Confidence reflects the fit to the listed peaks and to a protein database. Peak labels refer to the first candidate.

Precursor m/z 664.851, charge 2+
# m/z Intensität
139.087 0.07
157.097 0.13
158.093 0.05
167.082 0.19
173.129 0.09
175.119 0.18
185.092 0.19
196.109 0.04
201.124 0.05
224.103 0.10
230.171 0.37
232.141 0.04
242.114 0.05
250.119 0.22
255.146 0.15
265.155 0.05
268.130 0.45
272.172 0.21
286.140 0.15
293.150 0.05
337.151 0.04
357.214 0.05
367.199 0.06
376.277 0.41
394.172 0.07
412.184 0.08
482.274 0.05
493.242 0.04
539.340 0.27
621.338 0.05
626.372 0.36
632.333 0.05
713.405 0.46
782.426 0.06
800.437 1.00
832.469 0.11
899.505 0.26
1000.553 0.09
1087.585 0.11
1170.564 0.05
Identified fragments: 157.097 [internal-SP-CO], 167.082 [internal-SP-H2O], 173.129 [internal-TV-CO], 185.092 [internal-SP], 201.124 [internal-TV], 224.103 [b3-H2O], 230.171 [cleaved tag], 242.114 [b3], 268.130 [internal-PST-H2O], 286.140 [internal-PST], 376.277 [y1], 412.184 [b5-H2O], 539.340 [y2], 626.372 [y3], 713.405 [y4], 782.426 [y5-H2O], 800.437 [y5], 899.505 [y6], 1000.553 [y7], 1087.585 [y8]
Possible identities:
1) GSPSTVSSSYK(tmt) (firm)
PTMs: a TMT 6/10/11-plex tag on K11 | Elemental formula: C54[13C]4H94N13[15N]O21 | Theoretical neutral mass: 1327.6823 Da | Bonds covered: 8 of 10 | Protein's organism: Mus musculus | Neutral mass: 1327.687 Da | Stretches of unproven order: G1-P3

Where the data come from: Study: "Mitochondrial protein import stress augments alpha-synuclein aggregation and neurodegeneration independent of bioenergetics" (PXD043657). The sample comes from Mus musculus. Sample details: material: spinal cord, Triton X-100 insoluble fraction; extract: 0.5% Triton X-100 insoluble fraction. The peptides come from proteins digested with trypsin. Instrument = Orbitrap Fusion Lumos.